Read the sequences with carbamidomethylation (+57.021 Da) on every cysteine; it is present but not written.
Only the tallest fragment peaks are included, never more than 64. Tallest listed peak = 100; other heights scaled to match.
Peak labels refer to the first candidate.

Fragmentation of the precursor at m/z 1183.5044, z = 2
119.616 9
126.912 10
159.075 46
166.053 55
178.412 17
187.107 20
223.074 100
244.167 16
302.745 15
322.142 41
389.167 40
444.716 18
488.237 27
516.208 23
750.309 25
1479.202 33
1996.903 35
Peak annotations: y1 +M(ox) = 166.053; y2 +G = 223.074; y3 +V = 322.142; b5 = 516.208; b7 +SF = 750.309; y2-CH4SO = 159.075; int VS = 187.107; int VSSD = 389.167
Top candidate: NASNESFGYTEDEIVSSDVVGM(ox)
Confidence: low
Other contenders: nothing close
Precursor neutral mass: 2364.994 Da

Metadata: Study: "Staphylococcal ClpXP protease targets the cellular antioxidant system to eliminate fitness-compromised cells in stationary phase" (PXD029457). The sample material stems from Staphylococcus aureus. The study asks how Staphylococcus aureus maintains population fitness in stationary phase after growth with excess glucose, proposing that acetate-induced protein damage triggers ClpXP-dependent cell death by degrading antioxidant capacity. Proteomes of a clpP mutant and wild type were compared in stationary phase, with three biological replicates per group. Digestion of the proteins employed trypsin. The peptides were measured on Orbitrap Fusion Lumos.